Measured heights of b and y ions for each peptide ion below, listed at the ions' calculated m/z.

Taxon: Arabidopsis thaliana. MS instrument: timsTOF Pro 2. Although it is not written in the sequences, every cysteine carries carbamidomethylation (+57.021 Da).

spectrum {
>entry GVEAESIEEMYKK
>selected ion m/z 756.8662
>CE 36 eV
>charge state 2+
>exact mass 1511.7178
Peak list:
> 438.271 [64] y3
> 827.397 [42] y6
> 940.481 [5] y7
> 1027.513 [35] y8
> 1156.555 [33] y9
> 1227.593 [100] y10
> 1356.635 [41] y11
}

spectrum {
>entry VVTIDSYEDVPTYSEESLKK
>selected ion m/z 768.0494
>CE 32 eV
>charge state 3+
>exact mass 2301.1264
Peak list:
> 300.192 [97] b3
> 591.306 [100] y10(2+)
> 604.366 [50] y5
> 698.354 [13] y12(2+)
> 762.875 [50] y13(2+)
> 820.441 [97] y7
> 844.407 [50] y14(2+)
> 887.923 [78] y15(2+)
> 945.436 [85] y16(2+)
> 1001.978 [61] y17(2+)
> 1022.468 [49] b9
> 1052.502 [71] y18(2+)
> 1084.552 [50] y9
> 1102.036 [38] y19(2+)
> 1181.605 [30] y10
}

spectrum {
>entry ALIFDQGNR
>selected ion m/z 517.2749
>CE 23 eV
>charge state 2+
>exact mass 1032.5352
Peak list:
> 298.213 [23] b3
> 346.183 [100] y3
> 474.242 [35] y4
> 589.269 [75] y5
> 736.337 [96] y6
> 849.421 [62] y7
}

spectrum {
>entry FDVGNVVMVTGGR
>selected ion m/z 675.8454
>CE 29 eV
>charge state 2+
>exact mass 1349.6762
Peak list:
> 362.171 [69] b3
> 390.210 [48] y4
> 419.193 [51] b4
> 489.278 [54] y5
> 533.235 [33] b5
> 620.318 [75] y6
> 632.304 [63] b6
> 719.387 [100] y7
> 731.372 [40] b7
> 818.455 [39] y8
> 862.413 [20] b8
> 932.498 [26] y9
> 961.481 [36] b9
> 989.520 [24] y10
}

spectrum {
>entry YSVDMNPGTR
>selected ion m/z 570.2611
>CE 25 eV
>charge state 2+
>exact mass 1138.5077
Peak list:
> 430.241 [43] y4
> 465.198 [45] b4
> 544.284 [84] y5
> 596.238 [63] b5
> 675.324 [65] y6
> 790.351 [100] y7
> 889.420 [76] y8
> 976.452 [70] y9
}

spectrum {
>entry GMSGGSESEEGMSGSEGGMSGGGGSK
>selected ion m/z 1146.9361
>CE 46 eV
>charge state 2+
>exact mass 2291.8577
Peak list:
> 462.231 [97] y6
> 680.303 [96] y8
> 693.251 [47] b8
> 737.325 [70] y9
> 794.346 [68] y10
> 822.293 [90] b9
> 923.389 [94] y11
> 951.336 [66] b10
> 1067.442 [100] y13
> 1139.398 [43] b12
> 1154.474 [99] y14
> 1226.430 [52] b13
> 1285.515 [79] y15
> 1556.547 [8] b17
> 1613.569 [46] b18
}

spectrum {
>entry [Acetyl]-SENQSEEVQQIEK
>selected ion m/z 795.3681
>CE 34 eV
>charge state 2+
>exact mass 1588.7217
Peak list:
> 373.135 [100] b3
> 389.239 [55] y3
> 501.194 [81] b4
> 517.298 [65] y4
> 588.226 [66] b5
> 645.357 [72] y5
> 717.269 [99] b6
> 744.425 [84] y6
> 846.311 [28] b7
> 873.468 [72] y7
> 945.380 [87] b8
> 1002.510 [72] y8
> 1089.542 [54] y9
> 1314.581 [52] b11
> 1331.644 [32] y11
}

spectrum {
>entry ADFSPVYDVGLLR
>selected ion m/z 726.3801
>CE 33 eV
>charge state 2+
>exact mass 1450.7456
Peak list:
> 421.172 [66] b4
> 458.309 [59] y4
> 672.404 [40] y6
> 780.356 [79] b7
> 835.467 [94] y7
> 934.536 [100] y8
> 1031.588 [80] y9
> 1118.620 [63] y10
}

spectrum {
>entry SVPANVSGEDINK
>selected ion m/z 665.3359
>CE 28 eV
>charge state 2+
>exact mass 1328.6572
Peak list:
> 568.309 [77] b6
> 618.309 [66] y5
> 762.363 [100] y7
> 861.431 [83] y8
> 975.474 [49] y9
> 1046.511 [64] y10
> 1143.564 [74] y11
}

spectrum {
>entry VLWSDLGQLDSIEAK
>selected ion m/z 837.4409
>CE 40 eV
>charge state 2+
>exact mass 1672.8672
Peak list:
> 347.193 [76] y3
> 399.239 [65] b3
> 460.277 [76] y4
> 547.309 [76] y5
> 662.336 [79] y6
> 714.382 [35] b6
> 775.420 [61] y7
> 899.462 [28] b8
> 960.500 [100] y9
> 1073.584 [56] y10
> 1188.611 [84] y11
> 1275.643 [62] y12
> 1461.722 [29] y13
}

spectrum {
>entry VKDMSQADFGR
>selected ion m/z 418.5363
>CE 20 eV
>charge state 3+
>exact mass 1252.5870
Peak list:
> 379.209 [67] y3
> 474.238 [49] b4
> 494.236 [64] y4
> 561.270 [100] b5
> 565.273 [81] y5
> 875.393 [54] b8
}

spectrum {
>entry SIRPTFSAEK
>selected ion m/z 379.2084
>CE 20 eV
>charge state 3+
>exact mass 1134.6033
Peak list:
> 347.193 [56] y3
> 357.224 [34] b3
> 434.225 [64] y4
> 468.251 [100] y8(2+)
> 555.325 [41] b5
> 702.393 [74] b6
> 779.393 [35] y7
}